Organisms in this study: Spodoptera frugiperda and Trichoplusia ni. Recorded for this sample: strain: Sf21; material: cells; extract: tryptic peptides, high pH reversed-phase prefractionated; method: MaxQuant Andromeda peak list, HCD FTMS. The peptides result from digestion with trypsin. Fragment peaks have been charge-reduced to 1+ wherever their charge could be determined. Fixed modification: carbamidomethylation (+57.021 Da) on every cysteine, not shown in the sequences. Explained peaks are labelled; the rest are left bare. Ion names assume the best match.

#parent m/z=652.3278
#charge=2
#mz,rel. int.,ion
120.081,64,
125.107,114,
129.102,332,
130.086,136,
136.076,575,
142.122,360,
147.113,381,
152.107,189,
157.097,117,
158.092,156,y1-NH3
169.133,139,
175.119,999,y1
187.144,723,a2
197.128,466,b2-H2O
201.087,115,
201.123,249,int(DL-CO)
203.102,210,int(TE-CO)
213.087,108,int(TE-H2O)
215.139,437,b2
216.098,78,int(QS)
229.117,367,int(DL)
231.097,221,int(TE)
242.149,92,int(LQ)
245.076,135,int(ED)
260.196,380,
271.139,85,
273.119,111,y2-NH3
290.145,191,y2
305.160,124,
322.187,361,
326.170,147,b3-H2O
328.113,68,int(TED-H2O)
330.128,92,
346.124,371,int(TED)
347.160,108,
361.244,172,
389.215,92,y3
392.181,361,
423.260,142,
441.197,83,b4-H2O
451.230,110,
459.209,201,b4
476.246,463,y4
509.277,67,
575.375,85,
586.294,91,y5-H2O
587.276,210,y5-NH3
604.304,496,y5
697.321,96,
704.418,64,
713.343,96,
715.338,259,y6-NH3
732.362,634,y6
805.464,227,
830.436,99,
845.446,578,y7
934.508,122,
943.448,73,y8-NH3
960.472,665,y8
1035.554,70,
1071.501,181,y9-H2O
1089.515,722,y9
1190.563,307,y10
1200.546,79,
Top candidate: LTEDLQQSVDR
Estimated confidence: secure, 99%
Competing matches: none
Mods: none
Mass error: -0.4 ppm
Explained intensity: 65%
Neutral mass: 1302.641 Da